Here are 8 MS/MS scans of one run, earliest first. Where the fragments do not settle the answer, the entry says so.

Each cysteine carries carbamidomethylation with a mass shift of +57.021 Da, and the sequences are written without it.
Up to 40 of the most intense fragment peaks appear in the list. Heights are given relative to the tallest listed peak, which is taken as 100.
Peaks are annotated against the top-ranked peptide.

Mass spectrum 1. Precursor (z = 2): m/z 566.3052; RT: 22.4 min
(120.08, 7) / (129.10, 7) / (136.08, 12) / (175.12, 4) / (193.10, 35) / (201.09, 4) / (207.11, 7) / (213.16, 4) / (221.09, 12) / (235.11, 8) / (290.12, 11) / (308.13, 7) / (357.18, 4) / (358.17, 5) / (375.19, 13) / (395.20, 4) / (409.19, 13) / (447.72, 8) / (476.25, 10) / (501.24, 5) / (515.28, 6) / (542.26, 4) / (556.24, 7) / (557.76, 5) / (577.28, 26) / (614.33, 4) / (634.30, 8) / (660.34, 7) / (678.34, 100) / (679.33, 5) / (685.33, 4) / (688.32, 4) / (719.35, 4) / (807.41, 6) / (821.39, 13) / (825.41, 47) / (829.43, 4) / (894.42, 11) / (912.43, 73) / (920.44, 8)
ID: not identified

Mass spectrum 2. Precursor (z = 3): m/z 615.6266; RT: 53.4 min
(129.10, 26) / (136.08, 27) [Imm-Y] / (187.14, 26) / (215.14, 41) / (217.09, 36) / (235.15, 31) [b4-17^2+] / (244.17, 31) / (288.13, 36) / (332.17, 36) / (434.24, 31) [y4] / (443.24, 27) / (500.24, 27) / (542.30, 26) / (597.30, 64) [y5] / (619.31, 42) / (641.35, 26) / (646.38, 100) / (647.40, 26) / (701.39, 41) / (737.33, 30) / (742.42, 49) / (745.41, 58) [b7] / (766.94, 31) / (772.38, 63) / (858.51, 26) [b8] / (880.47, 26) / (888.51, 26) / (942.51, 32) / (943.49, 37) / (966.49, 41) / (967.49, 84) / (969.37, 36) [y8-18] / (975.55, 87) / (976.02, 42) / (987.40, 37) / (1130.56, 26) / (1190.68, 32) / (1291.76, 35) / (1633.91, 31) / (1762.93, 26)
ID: KLLMMAGIDDCYTSAR 80%

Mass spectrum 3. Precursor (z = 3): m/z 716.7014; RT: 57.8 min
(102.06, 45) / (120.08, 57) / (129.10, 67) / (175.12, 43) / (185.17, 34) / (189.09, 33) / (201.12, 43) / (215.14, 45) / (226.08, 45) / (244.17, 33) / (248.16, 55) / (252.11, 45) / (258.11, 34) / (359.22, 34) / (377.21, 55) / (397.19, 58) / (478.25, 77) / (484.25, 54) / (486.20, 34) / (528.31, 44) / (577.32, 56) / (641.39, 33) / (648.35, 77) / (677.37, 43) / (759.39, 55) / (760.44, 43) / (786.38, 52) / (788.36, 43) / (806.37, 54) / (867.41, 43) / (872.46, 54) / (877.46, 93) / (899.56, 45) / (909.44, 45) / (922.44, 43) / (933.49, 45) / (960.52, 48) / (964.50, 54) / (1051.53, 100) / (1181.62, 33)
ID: none found

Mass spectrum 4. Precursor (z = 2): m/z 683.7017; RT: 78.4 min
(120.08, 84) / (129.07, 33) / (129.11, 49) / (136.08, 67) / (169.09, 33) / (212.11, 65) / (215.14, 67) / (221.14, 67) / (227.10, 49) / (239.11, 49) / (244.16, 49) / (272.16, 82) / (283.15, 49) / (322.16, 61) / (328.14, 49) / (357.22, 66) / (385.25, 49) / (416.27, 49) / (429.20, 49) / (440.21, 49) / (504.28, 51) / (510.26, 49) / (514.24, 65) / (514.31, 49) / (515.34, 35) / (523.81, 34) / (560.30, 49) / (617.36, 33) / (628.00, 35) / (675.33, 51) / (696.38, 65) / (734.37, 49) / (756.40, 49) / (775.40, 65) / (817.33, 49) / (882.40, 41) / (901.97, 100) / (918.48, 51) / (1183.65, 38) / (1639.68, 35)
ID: none found

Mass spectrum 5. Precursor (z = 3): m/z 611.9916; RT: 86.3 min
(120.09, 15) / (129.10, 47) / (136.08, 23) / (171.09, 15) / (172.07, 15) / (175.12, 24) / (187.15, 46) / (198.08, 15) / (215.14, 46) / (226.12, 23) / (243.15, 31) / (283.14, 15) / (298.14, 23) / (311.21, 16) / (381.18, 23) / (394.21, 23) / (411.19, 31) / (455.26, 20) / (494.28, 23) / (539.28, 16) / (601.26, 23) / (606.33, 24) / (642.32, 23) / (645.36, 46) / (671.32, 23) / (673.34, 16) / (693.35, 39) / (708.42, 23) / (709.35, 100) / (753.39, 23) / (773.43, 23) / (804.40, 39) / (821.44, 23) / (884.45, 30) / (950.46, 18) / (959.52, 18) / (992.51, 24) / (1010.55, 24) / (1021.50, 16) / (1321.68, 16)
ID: no reliable match

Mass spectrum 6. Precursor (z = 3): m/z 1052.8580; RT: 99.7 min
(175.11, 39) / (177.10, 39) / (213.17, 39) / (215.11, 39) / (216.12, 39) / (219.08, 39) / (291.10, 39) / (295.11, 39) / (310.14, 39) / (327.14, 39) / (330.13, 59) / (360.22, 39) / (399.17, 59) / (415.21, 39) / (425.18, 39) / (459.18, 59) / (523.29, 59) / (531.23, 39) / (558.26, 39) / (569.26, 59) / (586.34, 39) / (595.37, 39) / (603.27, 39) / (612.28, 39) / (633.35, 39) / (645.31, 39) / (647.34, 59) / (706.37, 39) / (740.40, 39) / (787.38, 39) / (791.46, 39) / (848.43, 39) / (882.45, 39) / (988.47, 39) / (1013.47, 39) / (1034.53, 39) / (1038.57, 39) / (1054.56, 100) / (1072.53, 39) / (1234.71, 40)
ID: unassigned

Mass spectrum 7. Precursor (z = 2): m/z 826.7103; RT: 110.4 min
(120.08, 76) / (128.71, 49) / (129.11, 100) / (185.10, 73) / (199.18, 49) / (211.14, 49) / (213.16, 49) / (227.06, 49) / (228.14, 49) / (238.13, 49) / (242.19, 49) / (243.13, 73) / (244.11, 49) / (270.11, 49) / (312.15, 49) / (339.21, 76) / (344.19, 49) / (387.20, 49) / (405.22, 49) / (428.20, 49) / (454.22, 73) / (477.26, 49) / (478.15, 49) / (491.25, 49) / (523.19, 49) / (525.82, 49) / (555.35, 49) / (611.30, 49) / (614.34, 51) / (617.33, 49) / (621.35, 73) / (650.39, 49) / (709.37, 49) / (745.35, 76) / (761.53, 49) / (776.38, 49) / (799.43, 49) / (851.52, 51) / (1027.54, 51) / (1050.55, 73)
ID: no peptide assigned

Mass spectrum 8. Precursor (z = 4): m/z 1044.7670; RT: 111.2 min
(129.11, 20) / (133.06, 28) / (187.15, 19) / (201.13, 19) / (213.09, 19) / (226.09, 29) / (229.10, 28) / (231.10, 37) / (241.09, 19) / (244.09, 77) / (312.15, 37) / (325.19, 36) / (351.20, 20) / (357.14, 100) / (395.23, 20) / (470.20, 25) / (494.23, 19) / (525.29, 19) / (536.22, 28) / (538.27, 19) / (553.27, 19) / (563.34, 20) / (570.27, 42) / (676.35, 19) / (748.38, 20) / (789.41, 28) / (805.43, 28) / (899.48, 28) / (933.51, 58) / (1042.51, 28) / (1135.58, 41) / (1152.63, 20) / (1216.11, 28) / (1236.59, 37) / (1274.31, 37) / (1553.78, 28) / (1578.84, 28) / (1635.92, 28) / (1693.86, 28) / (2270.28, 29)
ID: no peptide assigned

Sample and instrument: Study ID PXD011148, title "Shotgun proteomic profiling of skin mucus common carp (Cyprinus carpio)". Origin (species): Cyprinus carpio. The protein sample was treated with trypsin for digestion. The instrument in this experiment was TripleTOF 5600.